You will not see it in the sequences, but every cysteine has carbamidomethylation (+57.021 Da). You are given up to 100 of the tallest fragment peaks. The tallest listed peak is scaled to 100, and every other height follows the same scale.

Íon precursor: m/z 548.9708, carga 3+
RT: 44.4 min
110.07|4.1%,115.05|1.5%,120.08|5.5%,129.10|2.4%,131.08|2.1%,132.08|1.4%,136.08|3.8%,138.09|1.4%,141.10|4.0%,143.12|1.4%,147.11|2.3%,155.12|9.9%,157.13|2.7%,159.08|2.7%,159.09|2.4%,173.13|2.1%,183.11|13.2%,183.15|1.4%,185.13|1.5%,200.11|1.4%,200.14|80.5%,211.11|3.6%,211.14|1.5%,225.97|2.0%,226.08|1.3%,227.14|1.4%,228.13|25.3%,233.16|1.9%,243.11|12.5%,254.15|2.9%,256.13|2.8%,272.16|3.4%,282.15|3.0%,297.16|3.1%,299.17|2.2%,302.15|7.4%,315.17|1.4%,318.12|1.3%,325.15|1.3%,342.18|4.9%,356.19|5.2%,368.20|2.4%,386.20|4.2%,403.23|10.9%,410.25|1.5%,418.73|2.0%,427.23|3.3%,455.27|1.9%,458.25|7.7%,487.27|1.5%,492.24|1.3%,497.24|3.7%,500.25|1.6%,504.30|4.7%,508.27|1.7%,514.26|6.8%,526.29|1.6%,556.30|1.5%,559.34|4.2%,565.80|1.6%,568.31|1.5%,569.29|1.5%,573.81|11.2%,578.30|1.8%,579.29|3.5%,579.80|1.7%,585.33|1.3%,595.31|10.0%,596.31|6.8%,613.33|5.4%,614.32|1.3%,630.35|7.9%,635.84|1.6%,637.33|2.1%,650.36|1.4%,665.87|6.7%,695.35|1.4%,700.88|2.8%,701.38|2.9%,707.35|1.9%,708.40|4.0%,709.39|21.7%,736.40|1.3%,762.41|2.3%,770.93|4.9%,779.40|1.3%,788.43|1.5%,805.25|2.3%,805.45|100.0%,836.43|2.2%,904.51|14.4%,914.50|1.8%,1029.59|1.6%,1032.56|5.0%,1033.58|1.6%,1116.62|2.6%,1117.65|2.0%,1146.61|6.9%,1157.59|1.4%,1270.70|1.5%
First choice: NLSAINQVPLHRPW
Chance of being right: 99%
Mods: none; Formula: C75H117N23O19; Calculated monoisotopic mass: 1643.8896 Da; Precursor error: +0.6 ppm; Neutral mass: 1643.891 Da; Order taken from the database: N1-L2, P13-W14
Labelled peaks: y6 = 805.45; a2 = 200.14; b2 = 228.13; y12^2 = 709.39; y7 = 904.51; internal NQ = 243.11; y9^2 = 573.81; y6^2 = 403.23; y4 = 595.31; y10^2 = 630.35; y3 = 458.25; y2 = 302.15; y9 = 1146.61; b6-NH3 = 596.31; y11^2 = 665.87; b6 = 613.33; internal INQ = 356.19; y8 = 1032.56; internal NQV = 342.18; internal PLHR = 504.30; b4 = 386.20; imm. H = 110.07; y5 = 708.40; b2-NH3 = 211.11; internal LSA = 272.16; internal AINQ = 427.23; b3-H2O = 297.16; y12-NH3^2 M+1 = 701.38; internal LSA-H2O = 254.15; y12-NH3^2 = 700.88; internal AI-CO = 157.13; internal SA = 159.08; b4-H2O = 368.20; imm. W = 159.09; internal AIN = 299.17; internal SA-CO = 131.08; y8-NH3^2 = 508.27; b10-NH3 = 1033.58; y6-NH3 = 788.43; internal PL = 211.14; internal AI = 185.13; b3 = 315.17; internal PL-CO = 183.15; b11-H2O^2 = 585.33

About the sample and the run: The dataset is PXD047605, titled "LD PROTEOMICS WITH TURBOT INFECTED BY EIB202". The sample derives from Scophthalmus maximus. Sample conditions: material: liver lipid droplets; time: 48 hours post-injection; treatment: PBS injection (control). Enzyme used for proteolysis: trypsin. The fragmentation method was HCD, and the measurements were made on Q Exactive HF.